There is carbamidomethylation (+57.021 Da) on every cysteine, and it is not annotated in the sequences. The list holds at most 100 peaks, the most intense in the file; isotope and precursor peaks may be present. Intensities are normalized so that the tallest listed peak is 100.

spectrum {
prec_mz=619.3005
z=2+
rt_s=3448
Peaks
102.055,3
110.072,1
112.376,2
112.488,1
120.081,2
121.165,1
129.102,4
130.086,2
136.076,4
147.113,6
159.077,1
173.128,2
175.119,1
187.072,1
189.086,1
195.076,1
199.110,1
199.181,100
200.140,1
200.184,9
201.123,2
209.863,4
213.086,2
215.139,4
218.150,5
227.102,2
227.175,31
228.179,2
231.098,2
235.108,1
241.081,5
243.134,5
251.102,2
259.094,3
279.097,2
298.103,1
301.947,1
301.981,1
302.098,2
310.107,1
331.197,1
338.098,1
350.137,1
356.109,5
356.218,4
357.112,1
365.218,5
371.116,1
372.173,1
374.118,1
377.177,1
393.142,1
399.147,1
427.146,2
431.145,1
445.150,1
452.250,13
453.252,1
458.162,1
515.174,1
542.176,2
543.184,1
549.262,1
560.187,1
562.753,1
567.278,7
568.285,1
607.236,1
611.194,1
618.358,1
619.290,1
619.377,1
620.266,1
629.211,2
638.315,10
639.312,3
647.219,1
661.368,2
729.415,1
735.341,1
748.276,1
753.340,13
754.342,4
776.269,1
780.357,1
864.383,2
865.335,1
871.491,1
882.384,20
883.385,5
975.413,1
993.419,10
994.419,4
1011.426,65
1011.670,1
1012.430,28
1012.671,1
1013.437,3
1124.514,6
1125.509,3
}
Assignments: 147.113 y1 +K | 218.150 y2 +A | 365.218 y3 +F | 452.250 y4 +S | 567.278 y5 +D | 638.315 y6 +A | 753.340 y7 +D | 377.177 y7++ | 882.384 y8 +E | 1011.426 y9 +E | 1124.514 y10 +I | 227.175 b2 +LI | 356.218 b3 +E | 129.102 y1-H2O | 130.086 y1-NH3 | 200.140 y2-H2O | 201.123 y2-NH3 | 549.262 y5-H2O | 993.419 y9-H2O | 199.181 a2 | 159.077 int. DA-CO | 187.072 int. DA | 215.139 int. IE-CO | 231.098 int. EE-CO | 235.108 int. SF | 241.081 int. EE-H2O | 243.134 int. IE | 259.094 int. EE | 302.098 int. DAD | 350.137 int. DSF | 356.109 int. EED-H2O | 374.118 int. EED | 102.055 E immonium | 120.081 F immonium | 200.184 a2 iso1 | 228.179 b2 iso1 | 357.112 int. EED-H2O iso1 | 453.252 y4 iso1 | 568.285 y5 iso1 | 754.342 y7 iso1 | 883.385 y8 iso1 | 994.419 y9-H2O iso1 | 1012.430 y9 iso1 | 1013.437 y9 iso2 | 1125.509 y10 iso1
Peptide matches:
1. LIEEDADSFAK (firm, 99%)
Calculated monoisotopic mass: 1236.5874 Da; Cleavages seen: 10 of 10; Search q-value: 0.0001; Neutral mass: 1236.586 Da; Order taken from the database: none

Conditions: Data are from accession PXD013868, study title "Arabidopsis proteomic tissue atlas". The sample is from Arabidopsis thaliana. Recorded for this sample: strain: Columbia-0; genotype: wild type. Proteolysis: trypsin. Instrument: Q Exactive HF, HCD.